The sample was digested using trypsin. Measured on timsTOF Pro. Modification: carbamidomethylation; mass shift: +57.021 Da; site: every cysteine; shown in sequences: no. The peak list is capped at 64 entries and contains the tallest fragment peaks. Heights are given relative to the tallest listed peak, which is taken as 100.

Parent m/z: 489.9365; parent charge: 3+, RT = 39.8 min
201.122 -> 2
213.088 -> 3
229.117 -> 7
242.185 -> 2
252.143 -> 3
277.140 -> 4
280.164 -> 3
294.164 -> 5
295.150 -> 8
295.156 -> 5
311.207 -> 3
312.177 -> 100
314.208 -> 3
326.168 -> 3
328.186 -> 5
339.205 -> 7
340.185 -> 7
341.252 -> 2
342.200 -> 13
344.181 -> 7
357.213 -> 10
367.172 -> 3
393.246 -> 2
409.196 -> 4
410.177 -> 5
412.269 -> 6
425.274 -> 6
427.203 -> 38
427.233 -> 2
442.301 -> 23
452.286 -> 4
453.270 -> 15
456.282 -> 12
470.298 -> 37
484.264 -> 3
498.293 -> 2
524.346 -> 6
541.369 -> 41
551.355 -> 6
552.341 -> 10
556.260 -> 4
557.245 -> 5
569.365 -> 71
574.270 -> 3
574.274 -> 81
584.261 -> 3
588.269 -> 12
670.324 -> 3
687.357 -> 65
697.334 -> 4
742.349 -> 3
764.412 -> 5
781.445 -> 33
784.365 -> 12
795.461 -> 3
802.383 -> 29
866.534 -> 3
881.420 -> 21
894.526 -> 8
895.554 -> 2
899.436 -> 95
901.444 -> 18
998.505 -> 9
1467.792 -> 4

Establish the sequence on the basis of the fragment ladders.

Neutral mass 1466.788 Da (precursor m/z 489.9365, 3+).

y series, reading in from the C-terminus, initial value water plus a proton (19.018):
y2 312.177: +293.159 = possibly H + R
y3 427.203: +115.026 = D
y4 574.274: +147.071 = F
y5 687.357: +113.083 = L/I
y6 802.383: +115.026 = D
y7 899.436: +97.053 = P
y8 998.505: +99.069 = V
Last y ion to MH+: 469.29 = a stretch that the mass alone does not identify

b series (read from the N-terminus; start 1.007, a proton):
b2 242.185: +241.178 = possibly K + L/I
b3 357.213: +115.028 = D
b4 470.298: +113.085 = L/I
b5 569.365: +99.067 = V
b7 781.445: +212.080 = possibly D + P
b8 894.526: +113.081 = L/I

What the steps support is [241.178 Da]DLVPDLFD[293.159 Da]; they leave the rest open. Any L could be I.

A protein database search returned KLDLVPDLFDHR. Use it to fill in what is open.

241.178 Da is KL, whose residues add up to 241.179.
293.159 Da is HR, whose residues add up to 293.160.
Peptide mass: 1466.788 Da (calculated).

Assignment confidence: 99%
Marked peaks: 312.177 is y2, 899.436 is y7, 574.274 is y4, 569.365 is b5, 687.357 is y5, 541.369 is a5, 427.203 is y3, 470.298 is b4, 781.445 is b7, 802.383 is y6, 442.301 is a4, 881.420 is y7-18, 453.270 is b4-17, 342.200 is int LDL, 588.269 is int PDLFD, 357.213 is b3, 552.341 is b5-17, 998.505 is y8, 295.150 is y2-17, 894.526 is b8, 344.181 is y5^2, 340.185 is b3-17, 229.117 is int LD, 339.205 is b3-18, 551.355 is b5-18, 557.245 is y4-17, 764.412 is b7-17, 410.177 is y3-17, 328.186 is int DLV, 1467.792 is precursor, 409.196 is y3-18, 556.260 is y4-18, 452.286 is b4-18, 213.088 is int PD, 326.168 is int PDL, 484.264 is precursor-17^3, 866.534 is a8, 670.324 is y5-17, 242.185 is b2, 201.122 is int LD-28